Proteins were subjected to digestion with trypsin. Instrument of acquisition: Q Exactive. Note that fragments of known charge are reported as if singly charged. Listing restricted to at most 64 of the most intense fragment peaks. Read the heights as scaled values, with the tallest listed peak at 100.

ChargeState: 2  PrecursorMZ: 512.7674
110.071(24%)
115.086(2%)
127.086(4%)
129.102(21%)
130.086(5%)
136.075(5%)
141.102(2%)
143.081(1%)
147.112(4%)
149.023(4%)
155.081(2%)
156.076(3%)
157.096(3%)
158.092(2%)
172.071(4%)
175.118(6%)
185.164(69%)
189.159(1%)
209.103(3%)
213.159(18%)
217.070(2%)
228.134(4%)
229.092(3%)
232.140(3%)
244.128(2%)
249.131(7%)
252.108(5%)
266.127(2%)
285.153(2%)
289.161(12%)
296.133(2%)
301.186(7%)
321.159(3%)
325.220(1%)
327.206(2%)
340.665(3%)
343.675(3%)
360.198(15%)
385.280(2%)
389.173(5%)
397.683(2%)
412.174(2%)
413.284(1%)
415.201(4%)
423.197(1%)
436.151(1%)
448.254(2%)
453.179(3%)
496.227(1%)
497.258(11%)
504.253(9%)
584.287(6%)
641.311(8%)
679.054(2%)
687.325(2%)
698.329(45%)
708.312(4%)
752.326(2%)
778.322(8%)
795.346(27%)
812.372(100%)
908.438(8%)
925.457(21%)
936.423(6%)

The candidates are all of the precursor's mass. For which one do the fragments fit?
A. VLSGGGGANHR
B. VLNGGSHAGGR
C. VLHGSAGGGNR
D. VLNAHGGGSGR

Choose B, VLNGGSHAGGR.

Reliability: 99%
Assigned peaks: 175.118 = y1, 232.140 = y2, 289.161 = y3, 360.198 = y4, 497.258 = y5, 249.131 = y5++, 584.287 = y6, 641.311 = y7, 321.159 = y7++, 698.329 = y8, 812.372 = y9, 925.457 = y10, 213.159 = b2, 327.206 = b3, 158.092 = y1-NH3, 340.665 = y8-H2O++, 795.346 = y9-NH3, 397.683 = y9-H2O++, 908.438 = y10-NH3, 185.164 = a2, 504.253 = precursor-NH3++, 172.071 = int(NG), 209.103 = int(HA), 228.134 = int(LN), 229.092 = int(NGG), 285.153 = int(LNG), 296.133 = int(SHA), 110.071 = immonium H